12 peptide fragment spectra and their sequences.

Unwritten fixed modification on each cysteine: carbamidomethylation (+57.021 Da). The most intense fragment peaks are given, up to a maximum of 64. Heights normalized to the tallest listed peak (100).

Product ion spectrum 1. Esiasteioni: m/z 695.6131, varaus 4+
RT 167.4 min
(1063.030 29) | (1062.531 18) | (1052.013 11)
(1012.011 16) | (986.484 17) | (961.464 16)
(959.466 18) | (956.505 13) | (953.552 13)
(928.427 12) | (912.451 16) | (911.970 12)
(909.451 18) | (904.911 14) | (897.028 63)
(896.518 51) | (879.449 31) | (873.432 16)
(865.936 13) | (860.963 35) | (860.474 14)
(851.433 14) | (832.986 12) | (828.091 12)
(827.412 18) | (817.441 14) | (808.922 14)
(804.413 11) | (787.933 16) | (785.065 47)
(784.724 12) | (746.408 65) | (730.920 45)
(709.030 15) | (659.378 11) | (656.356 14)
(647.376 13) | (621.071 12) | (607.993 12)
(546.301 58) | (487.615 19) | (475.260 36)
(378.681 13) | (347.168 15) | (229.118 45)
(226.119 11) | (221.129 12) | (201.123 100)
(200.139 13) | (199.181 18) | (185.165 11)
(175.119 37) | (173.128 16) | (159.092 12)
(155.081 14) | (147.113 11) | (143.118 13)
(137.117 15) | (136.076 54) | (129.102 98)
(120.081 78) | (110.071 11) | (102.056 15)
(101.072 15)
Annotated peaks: 175.119 is y1, 347.168 is y3, 475.260 is y4, 159.092 is y4^3, 546.301 is y5, 659.378 is y6, 746.408 is y7, 730.920 is y13^2, 487.615 is y13^3, 860.474 is y16^2, 1012.011 is y19^2, 1062.531 is y20^2, 784.724 is y22^3, 229.118 is b2, 656.356 is b6, 959.466 is b9, 827.412 is b8-NH3, 1052.013 is b20-H2O^2, 201.123 is a2, 200.139 is int AK, 120.081 is F immonium, 1063.030 is y20^2 iso1
Shortlist:
- DLAKDITSDTSGDFRNALLSLAKGDR (confident, 99%)
Chemical formula: C117H195N35O43
Monoisotopic mass: 2778.4148 Da
Precursor error: +3.1 ppm
Matched intensity: 44%
Bond coverage: 13 of 25

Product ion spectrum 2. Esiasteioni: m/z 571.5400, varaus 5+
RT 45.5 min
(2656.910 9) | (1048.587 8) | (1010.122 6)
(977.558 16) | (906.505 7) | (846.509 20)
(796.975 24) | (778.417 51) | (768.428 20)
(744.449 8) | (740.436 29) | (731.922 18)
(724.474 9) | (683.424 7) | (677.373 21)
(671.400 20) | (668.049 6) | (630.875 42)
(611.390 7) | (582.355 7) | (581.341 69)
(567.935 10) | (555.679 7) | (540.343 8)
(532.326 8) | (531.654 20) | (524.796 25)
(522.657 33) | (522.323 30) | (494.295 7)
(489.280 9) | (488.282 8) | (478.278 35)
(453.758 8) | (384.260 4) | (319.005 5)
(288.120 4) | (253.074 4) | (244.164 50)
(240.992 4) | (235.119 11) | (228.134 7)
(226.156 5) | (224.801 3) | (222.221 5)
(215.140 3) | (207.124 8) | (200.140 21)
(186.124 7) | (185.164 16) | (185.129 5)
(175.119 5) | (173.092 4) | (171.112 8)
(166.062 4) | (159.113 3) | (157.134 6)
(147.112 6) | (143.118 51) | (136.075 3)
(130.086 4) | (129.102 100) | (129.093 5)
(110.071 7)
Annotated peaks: 147.112 is y1, 244.164 is y2, 478.278 is y4, 677.373 is y6, 778.417 is y7, 906.505 is y8, 453.758 is y8^2, 977.558 is y9, 489.280 is y9^2, 1048.587 is y10, 524.796 is y10^2, 581.341 is y11^2, 630.875 is y12^2, 744.449 is y14^2, 171.112 is b2, 228.134 is b3, 540.343 is b6, 611.390 is b7, 724.474 is b8, 683.424 is b15^2, 740.436 is b16^2, 796.975 is b17^2, 531.654 is b17^3, 846.509 is b18^2, 129.102 is y1-H2O, 130.086 is y1-NH3, 226.156 is y2-H2O, 731.922 is b16-NH3^2, 143.118 is a2, 200.140 is a3, 567.935 is precursor-NH3^5, 157.134 is int AI-CO, 173.092 is int TA, 185.129 is int AI, 186.124 is int GK, 207.124 is int PH-CO, 235.119 is int PH, 384.260 is int KAIA, 110.071 is H immonium
Shortlist:
- GIGKAIALKAAKDGANIVIAAKTAQPHPK at M+1 (fairly confident, 90%)
Chemical formula: C128H222N38O35
Monoisotopic mass: 2851.6760 Da
Matched intensity: 77%
Bond coverage: 17 of 28

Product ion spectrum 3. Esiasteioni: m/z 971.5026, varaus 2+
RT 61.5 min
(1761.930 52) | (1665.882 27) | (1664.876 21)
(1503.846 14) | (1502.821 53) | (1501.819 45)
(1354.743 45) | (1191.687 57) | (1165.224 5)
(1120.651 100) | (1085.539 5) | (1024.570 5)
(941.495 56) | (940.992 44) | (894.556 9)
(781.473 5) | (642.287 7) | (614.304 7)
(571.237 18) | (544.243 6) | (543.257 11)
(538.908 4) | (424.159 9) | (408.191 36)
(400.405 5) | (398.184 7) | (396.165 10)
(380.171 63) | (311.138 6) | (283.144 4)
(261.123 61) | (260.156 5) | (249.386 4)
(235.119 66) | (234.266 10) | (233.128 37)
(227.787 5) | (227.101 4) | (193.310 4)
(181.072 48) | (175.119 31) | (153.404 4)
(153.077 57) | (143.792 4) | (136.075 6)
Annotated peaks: 175.119 is y1, 781.473 is y6, 894.556 is y7, 1120.651 is y9, 1191.687 is y10, 1354.743 is y11, 1501.819 is y12, 1664.876 is y13, 1761.930 is y14, 181.072 is b1, 153.077 is a1, 227.101 is int PE, 233.128 is int PY-CO, 261.123 is int PY, 283.144 is int YF-CO, 311.138 is int YF, 408.191 is int PYF, 136.075 is Y immonium, 1502.821 is y12 iso1, 1665.882 is y13 iso1
Shortlist:
- (+43.01)-HPYFYAPELLFFAKR (confident, 99%)
Chemical formula: C97H132N22O21
Monoisotopic mass: 1940.9937 Da
Precursor error: -1.6 ppm
Matched intensity: 65%
Bond coverage: 9 of 14

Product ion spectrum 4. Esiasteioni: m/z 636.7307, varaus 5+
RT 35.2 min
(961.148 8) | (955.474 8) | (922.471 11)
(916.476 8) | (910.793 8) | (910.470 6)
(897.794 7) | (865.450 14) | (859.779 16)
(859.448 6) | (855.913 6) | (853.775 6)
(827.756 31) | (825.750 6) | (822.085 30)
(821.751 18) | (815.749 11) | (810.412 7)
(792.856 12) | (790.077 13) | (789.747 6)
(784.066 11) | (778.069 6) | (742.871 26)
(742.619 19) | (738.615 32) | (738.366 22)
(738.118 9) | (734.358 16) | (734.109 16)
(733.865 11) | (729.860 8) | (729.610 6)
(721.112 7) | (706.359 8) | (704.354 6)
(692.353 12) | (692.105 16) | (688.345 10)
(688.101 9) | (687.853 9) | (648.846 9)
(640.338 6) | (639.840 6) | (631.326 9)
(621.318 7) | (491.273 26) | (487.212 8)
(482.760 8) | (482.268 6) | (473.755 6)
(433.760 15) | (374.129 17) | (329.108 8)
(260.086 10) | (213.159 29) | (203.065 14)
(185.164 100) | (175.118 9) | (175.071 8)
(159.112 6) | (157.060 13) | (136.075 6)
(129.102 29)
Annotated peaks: 175.118 is y1, 433.760 is y6^2, 491.273 is y7^2, 648.846 is y10^2, 706.359 is y11^2, 789.747 is y19^3, 827.756 is y20^3, 865.450 is y21^3, 922.471 is y23^3, 213.159 is b2, 482.268 is y7-H2O^2, 482.760 is y7-NH3^2, 639.840 is y10-H2O^2, 185.164 is a2, 260.086 is int SDG, 374.129 is int SDGN, 640.338 is y10-H2O^2 iso1, 790.077 is y19^3 iso1
Shortlist:
- LVSDGNINSDRIQEKVDSIDDRHRKNR (fairly confident, 90%)
Chemical formula: C129H219N47O47
Monoisotopic mass: 3178.6191 Da
Precursor error: -0.6 ppm
Matched intensity: 38%
Bond coverage: 10 of 26

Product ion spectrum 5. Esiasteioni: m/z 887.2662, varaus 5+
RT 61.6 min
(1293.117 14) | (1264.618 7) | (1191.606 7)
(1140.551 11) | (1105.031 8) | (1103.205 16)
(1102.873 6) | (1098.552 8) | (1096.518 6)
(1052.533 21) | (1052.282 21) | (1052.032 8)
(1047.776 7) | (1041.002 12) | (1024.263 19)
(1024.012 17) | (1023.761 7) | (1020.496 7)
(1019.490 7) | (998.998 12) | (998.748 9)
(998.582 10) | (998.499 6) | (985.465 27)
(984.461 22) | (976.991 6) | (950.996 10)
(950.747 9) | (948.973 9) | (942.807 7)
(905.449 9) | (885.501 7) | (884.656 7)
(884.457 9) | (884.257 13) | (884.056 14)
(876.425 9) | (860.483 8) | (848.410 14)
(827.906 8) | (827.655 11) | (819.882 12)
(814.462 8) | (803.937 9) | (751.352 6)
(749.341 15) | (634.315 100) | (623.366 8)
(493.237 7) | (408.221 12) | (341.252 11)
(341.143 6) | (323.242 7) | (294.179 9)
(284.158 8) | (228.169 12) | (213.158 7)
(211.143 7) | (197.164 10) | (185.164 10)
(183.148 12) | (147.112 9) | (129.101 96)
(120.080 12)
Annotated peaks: 147.112 is y1, 294.179 is y2, 408.221 is y3, 634.315 is y5, 749.341 is y6, 848.410 is y7, 985.465 is y8, 493.237 is y8^2, 1098.552 is y9, 751.352 is y12^2, 819.882 is y13^2, 876.425 is y14^2, 984.461 is y16^2, 1041.002 is y17^2, 1105.031 is y18^2, 1140.551 is y19^2, 1264.618 is y21^2, 1293.117 is y22^2, 942.807 is y24^3, 1019.490 is y26^3, 1102.873 is y28^3, 228.169 is b2, 341.252 is b3, 814.462 is b8, 885.501 is b9, 998.582 is b10, 803.937 is b15^2, 860.483 is b16^2, 129.101 is y1-H2O, 1096.518 is y18-NH3^2, 211.143 is b2-NH3, 323.242 is b3-H2O, 623.366 is b12-H2O^2, 185.164 is int VL-CO, 213.158 is int VL, 341.143 is int PEN, 120.080 is F immonium, 1103.205 is y28^3 iso1
Shortlist:
- KVLTSLGDAIKHLDDLKGTFAQLSELHCDKLHVDPENFK (confident, 99%)
Chemical formula: C197H315N53O61S
Monoisotopic mass: 4431.2897 Da
Precursor error: +1.1 ppm
Matched intensity: 67%
Bond coverage: 26 of 38

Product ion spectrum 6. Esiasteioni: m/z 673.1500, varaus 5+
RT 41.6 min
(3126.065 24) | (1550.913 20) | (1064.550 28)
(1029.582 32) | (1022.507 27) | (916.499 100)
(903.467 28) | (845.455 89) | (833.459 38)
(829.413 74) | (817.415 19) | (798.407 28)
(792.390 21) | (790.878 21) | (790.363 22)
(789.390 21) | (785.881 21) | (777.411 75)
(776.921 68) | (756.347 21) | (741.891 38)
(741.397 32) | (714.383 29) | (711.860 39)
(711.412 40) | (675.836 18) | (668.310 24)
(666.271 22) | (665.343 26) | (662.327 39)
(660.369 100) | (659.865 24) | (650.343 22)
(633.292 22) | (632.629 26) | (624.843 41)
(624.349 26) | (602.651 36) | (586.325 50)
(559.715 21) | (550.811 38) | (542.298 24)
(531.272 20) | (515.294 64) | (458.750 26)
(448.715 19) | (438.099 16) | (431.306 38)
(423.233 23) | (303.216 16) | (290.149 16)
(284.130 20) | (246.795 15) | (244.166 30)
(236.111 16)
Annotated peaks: 303.216 is y2, 431.306 is y3, 845.455 is y7, 423.233 is y7^2, 916.499 is y8, 458.750 is y8^2, 1029.582 is y9, 515.294 is y9^2, 550.811 is y10^2, 624.349 is y11^2, 659.865 is y12^2, 741.397 is y13^2, 776.921 is y14^2, 833.459 is y15^2, 756.347 is b14^2, 542.298 is y10-NH3^2, 284.130 is b3-NH3, 290.149 is int AFA, 660.369 is y12^2 iso1
Shortlist:
- TAQEGDHGSHVYTKALLAYAFALAGNQDKRK at M+1 (fairly confident, 90%)
Chemical formula: C148H230N44O46
Monoisotopic mass: 3359.7011 Da
Matched intensity: 43%
Bond coverage: 12 of 30

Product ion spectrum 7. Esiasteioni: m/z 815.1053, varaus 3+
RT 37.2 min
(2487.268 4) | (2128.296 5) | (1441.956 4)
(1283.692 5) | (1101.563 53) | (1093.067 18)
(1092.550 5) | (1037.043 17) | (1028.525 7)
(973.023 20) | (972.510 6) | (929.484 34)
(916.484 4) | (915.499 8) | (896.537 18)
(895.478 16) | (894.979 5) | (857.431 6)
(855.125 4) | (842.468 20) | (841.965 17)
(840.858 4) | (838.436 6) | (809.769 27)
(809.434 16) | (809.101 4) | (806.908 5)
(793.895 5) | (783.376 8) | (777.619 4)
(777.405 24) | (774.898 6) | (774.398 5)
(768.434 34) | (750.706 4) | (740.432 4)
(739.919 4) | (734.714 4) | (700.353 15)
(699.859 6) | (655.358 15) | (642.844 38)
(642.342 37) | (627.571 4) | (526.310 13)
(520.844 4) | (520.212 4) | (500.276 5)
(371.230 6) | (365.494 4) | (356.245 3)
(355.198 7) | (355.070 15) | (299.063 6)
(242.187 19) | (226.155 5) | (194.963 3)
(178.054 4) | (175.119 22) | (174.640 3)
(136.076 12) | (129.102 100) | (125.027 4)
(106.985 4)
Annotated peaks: 175.119 is y1, 526.310 is y4, 655.358 is y5, 768.434 is y6, 896.537 is y7, 739.919 is y12^2, 841.965 is y14^2, 915.499 is y15^2, 972.510 is y16^2, 1037.043 is y17^2, 1101.563 is y18^2, 734.714 is y18^3, 777.405 is y19^3, 242.187 is b2, 371.230 is b3, 500.276 is b4, 774.398 is b13^2, 838.436 is b14^2, 894.979 is b15^2, 1028.525 is y17-NH3^2, 1092.550 is y18-H2O^2, 809.101 is precursor-H2O^3, 809.434 is precursor-NH3^3, 355.198 is int PKE, 774.898 is b13^2 iso1, 809.769 is precursor-NH3^3 iso1, 842.468 is y14^2 iso1
Shortlist:
- LKEENFFGPKEEVKLETHIR (confident, 99%)
Chemical formula: C111H175N29O33
Monoisotopic mass: 2442.2907 Da
Precursor error: +1.4 ppm
Matched intensity: 47%
Bond coverage: 12 of 19

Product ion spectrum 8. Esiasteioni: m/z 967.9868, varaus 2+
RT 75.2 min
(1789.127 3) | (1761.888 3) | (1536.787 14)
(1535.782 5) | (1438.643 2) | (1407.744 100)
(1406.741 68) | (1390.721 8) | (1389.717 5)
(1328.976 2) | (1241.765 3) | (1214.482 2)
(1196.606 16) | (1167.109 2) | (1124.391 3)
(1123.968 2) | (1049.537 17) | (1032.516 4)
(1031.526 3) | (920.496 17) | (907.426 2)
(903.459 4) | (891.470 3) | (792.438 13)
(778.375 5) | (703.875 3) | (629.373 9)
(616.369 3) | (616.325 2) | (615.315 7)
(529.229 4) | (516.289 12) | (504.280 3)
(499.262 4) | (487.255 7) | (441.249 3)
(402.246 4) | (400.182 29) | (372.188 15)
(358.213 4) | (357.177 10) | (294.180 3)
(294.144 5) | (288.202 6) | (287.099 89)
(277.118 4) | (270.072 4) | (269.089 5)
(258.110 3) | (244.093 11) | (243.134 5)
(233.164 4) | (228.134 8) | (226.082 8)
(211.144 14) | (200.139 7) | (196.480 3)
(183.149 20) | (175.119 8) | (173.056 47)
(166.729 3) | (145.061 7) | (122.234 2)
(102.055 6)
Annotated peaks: 175.119 is y1, 288.202 is y2, 402.246 is y3, 516.289 is y4, 629.373 is y5, 792.438 is y6, 920.496 is y7, 1049.537 is y8, 1196.606 is y9, 1406.741 is y11, 703.875 is y11^2, 1535.782 is y12, 173.056 is b1, 287.099 is b2, 400.182 is b3, 529.229 is b4, 499.262 is y4-NH3, 903.459 is y7-NH3, 1031.526 is y8-H2O, 1032.516 is y8-NH3, 1389.717 is y11-NH3, 269.089 is b2-H2O, 270.072 is b2-NH3, 145.061 is a1, 372.188 is a3, 183.149 is int PL-CO, 200.139 is int NL-CO, 211.144 is int PL, 228.134 is int NL, 243.134 is int LE, 258.110 is int EQ, 277.118 is int FE, 357.177 is int NLE, 358.213 is int PLF, 487.255 is int EPLF, 615.315 is int PLFEQ, 778.375 is int PLFEQY, 102.055 is E immonium, 1390.721 is y11-NH3 iso1, 1407.744 is y11 iso1
Shortlist:
- (+43.01)-Q(+0.98)NLEPLFEQYINNLR (fairly confident, 95%)
Chemical formula: C86H131N23O28
Monoisotopic mass: 1933.9534 Da
Precursor error: +2.9 ppm
Matched intensity: 87%
Bond coverage: 13 of 14

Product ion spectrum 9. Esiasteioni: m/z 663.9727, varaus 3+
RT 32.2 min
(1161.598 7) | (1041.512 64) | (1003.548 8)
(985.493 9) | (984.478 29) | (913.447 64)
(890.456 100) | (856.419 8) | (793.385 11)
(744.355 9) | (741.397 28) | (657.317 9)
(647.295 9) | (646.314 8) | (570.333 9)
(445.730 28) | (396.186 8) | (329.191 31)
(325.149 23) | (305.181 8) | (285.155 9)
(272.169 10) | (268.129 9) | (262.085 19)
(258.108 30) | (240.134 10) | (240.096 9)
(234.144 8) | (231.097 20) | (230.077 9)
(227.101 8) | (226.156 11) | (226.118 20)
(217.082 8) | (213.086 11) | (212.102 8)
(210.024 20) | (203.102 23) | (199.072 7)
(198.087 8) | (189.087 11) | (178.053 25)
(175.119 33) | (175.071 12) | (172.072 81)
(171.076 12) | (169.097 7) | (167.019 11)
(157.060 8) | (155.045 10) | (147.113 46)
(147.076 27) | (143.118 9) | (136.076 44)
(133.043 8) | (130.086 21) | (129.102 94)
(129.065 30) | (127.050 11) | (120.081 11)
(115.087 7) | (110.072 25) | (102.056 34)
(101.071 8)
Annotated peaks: 147.113 is y1, 234.144 is y2, 305.181 is y3, 890.456 is y9, 445.730 is y9^2, 1003.548 is y10, 1161.598 is y12, 793.385 is y15^2, 175.071 is b2, 129.102 is y1-H2O, 130.086 is y1-NH3, 647.295 is y7-H2O, 157.060 is b2-H2O, 258.108 is b3-H2O, 147.076 is a2, 102.056 is E immonium, 133.043 is C(cam) immonium, 136.076 is Y immonium
Shortlist:
- SSTETCYSAIPKASSDASK (fairly confident, 90%)
Chemical formula: C81H132N22O34S
Monoisotopic mass: 1988.8997 Da
Precursor error: -1.7 ppm
Matched intensity: 38%
Bond coverage: 8 of 18

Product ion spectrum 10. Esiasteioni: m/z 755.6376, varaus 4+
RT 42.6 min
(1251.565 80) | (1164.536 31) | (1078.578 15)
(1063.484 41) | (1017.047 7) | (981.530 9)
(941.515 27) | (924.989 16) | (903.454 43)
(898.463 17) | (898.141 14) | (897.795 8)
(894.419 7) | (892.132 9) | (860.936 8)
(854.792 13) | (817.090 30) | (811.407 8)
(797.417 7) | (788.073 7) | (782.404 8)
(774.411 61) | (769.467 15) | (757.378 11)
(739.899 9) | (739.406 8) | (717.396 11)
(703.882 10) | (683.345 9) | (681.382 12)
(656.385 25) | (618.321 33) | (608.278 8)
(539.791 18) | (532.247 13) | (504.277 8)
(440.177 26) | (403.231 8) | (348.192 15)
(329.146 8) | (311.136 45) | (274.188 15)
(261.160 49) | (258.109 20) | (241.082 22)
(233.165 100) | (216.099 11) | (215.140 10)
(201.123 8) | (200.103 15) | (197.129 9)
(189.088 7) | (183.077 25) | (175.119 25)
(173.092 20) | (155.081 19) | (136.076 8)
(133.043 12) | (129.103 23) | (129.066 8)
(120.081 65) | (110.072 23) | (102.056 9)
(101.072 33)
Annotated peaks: 175.119 is y1, 656.385 is y5, 769.467 is y6, 941.515 is y8, 1078.578 is y9, 539.791 is y9^2, 703.882 is y12^2, 739.406 is y13^2, 860.936 is y15^2, 924.989 is y16^2, 981.530 is y17^2, 1017.047 is y18^2, 788.073 is y21^3, 817.090 is y22^3, 854.792 is y23^3, 897.795 is y24^3, 329.146 is b3, 183.077 is b2-H2O, 311.136 is b3-H2O, 440.177 is b4-H2O, 102.056 is a1, 173.092 is a2, 101.072 is Q immonium, 110.072 is H immonium
Shortlist:
- EAQELSQNSAIKQDAQSLHGDIPQKQR (confident, 99%)
Chemical formula: C125H207N41O46
Monoisotopic mass: 3018.5119 Da
Precursor error: +3.1 ppm
Matched intensity: 33%
Bond coverage: 15 of 26
Another precursor seems to contribute: FLSTCEGVNTEVR, 2+, precursor 756.36. Ions: 261.160 is b2, 274.188 is y2, 348.192 is b3, 403.231 is y3, 504.277 is y4, 618.321 is y5, 774.411 is y7, 903.454 is y8, 1063.484 is y9, 1164.536 is y10, 1251.565 is y11

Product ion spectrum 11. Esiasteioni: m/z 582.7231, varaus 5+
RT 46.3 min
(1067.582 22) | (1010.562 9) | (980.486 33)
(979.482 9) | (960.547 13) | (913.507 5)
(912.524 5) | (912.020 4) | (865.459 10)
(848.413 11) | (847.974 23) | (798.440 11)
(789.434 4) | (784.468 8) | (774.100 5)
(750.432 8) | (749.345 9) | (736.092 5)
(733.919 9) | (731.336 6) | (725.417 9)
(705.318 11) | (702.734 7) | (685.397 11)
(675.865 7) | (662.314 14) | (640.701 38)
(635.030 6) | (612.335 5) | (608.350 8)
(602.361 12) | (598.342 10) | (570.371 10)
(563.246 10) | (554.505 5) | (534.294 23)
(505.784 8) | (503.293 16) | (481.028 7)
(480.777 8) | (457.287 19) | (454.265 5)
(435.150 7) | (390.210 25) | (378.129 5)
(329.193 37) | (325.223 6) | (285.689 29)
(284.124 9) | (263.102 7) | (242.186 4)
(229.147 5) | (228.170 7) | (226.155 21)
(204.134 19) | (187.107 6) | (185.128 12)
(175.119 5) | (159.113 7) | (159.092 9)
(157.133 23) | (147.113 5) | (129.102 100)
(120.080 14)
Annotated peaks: 175.119 is y1, 329.193 is y3, 457.287 is y4, 229.147 is y4^2, 570.371 is y5, 285.689 is y5^2, 685.397 is y6, 784.468 is y7, 913.507 is y8, 1010.562 is y9, 505.784 is y9^2, 1067.582 is y10, 534.294 is y10^2, 598.342 is y11^2, 733.919 is y14^2, 798.440 is y15^2, 847.974 is y16^2, 912.020 is y17^2, 608.350 is y17^3, 960.547 is y18^2, 640.701 is y18^3, 702.734 is y20^3, 774.100 is y22^3, 705.318 is b6, 789.434 is y15-H2O^2, 159.113 is int VS-CO, 187.107 is int VS, 226.155 is int PK, 228.170 is int KV, 242.186 is int LK, 263.102 is int DF, 284.124 is int GPE, 325.223 is int VPK, 378.129 is int DFD, 435.150 is int GDFD, 454.265 is int PKVE, 612.335 is int PKVEGT, 120.080 is F immonium, 912.524 is y17^2 iso1
Shortlist:
- (+43.01)-VKGDFDVSVPKVEGTLKGPEVDLKGPR (confident, 99%)
Chemical formula: C129H213N35O41
Monoisotopic mass: 2908.5658 Da
Precursor error: +4.6 ppm
Matched intensity: 54%
Bond coverage: 18 of 26

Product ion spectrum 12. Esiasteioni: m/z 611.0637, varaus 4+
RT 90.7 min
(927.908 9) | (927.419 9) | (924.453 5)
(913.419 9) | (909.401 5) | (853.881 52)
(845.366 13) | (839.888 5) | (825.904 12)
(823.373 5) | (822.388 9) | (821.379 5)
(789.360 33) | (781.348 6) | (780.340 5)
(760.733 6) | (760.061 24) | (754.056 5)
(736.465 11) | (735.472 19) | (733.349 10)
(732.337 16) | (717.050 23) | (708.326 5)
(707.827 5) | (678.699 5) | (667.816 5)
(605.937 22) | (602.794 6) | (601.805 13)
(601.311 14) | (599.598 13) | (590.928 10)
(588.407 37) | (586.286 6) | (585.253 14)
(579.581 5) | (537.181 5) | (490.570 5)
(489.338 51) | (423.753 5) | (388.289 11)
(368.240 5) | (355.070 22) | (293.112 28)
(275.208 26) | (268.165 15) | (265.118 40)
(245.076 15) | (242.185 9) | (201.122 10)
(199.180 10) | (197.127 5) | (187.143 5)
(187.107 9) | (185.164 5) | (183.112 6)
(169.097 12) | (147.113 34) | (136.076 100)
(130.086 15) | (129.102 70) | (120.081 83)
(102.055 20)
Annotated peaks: 147.113 is y1, 275.208 is y2, 388.289 is y3, 489.338 is y4, 588.407 is y5, 735.472 is y6, 368.240 is y6^2, 678.699 is y17^3, 717.050 is y18^3, 760.061 is y19^3, 293.112 is b2, 537.181 is b4, 667.816 is b11^2, 732.337 is b12^2, 789.360 is b13^2, 853.881 is b14^2, 927.419 is b15^2, 129.102 is y1-H2O, 130.086 is y1-NH3, 423.753 is y7-H2O^2, 845.366 is b14-NH3^2, 265.118 is a2, 183.112 is int VT-H2O, 201.122 is int VT, 242.185 is int IK, 245.076 is int ED, 102.055 is E immonium, 120.081 is F immonium, 136.076 is Y immonium
Shortlist:
- YEDEINKRTNAENEFVTIKK (confident, 99%)
Chemical formula: C106H169N29O37
Monoisotopic mass: 2440.2234 Da
Precursor error: +0.9 ppm
Matched intensity: 71%
Bond coverage: 13 of 19

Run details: Sample origin: Homo sapiens. Cleavage enzyme: trypsin. MS2 fragmentation method: HCD.